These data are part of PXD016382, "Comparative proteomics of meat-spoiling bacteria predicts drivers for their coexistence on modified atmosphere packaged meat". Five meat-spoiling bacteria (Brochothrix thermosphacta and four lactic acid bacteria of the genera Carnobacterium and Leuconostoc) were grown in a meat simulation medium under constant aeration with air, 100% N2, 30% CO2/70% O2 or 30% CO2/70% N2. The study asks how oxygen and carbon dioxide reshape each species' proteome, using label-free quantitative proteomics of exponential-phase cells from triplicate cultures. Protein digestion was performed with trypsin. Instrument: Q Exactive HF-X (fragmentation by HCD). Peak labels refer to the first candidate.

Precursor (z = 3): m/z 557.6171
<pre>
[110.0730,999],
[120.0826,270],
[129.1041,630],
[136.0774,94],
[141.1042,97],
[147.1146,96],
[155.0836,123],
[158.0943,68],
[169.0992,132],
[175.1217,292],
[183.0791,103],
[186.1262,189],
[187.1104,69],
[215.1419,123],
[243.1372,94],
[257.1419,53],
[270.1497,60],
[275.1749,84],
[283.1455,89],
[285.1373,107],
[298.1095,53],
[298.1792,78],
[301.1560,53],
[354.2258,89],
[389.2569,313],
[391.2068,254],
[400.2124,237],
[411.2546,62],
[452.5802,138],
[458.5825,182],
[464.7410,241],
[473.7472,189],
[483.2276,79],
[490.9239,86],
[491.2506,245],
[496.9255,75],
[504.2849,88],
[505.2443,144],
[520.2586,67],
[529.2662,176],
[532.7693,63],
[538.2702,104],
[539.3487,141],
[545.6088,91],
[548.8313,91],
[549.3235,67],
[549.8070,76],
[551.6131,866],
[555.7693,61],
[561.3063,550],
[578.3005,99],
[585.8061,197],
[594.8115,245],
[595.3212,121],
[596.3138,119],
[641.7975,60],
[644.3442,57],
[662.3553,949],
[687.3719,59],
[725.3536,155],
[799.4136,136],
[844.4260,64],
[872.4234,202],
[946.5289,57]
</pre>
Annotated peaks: imm H = 110.0730, y6 = 662.3553, parent-H2O(3+) = 551.6131, y5 = 561.3063, y3 = 389.2569, y1 = 175.1217, imm F = 120.0826, y7-H2O(2+) = 391.2068, y10(2+) = 594.8115, y8-H2O(2+) = 464.7410, y7(2+) = 400.2124, b8 = 872.4234, y10-H2O(2+) = 585.8061, y3-H2O(2+) = 186.1262, y8(2+) = 473.7472, y12(3+) = 458.5825, y9-H2O(2+) = 529.2662, b7 = 725.3536, b9(2+) = 505.2443, y7 = 799.4136, a2 = 155.0836, internal TL = 215.1419, b6 = 596.3138, internal FH = 285.1373, y9(2+) = 538.2702, b2 = 183.0791, b6-H2O = 578.3005, internal IE = 243.1372, y4 = 504.2849, b5 = 483.2276, y13(3+) = 496.9255, y1-NH3 = 158.0943, a8 = 844.4260, b10(2+) = 555.7693, b12(2+) = 641.7975, y12(2+) = 687.3719, y6-H2O = 644.3442, internal DGK = 301.1560, b3 = 298.1095, internal FH-CO = 257.1419
Putative peptide: [-17.0265]-QADGKIEFHTGDTLR 99%
PTMs: cyclisation to pyroglutamate on the N-terminus
Monoisotopic mass: 1669.8060 Da
Precursor error: +14.0 ppm
Matched intensity: 75%
Species: Leuconostoc gelidum
Stretches of unproven order: Q1-A2, G4-K5, T13-L14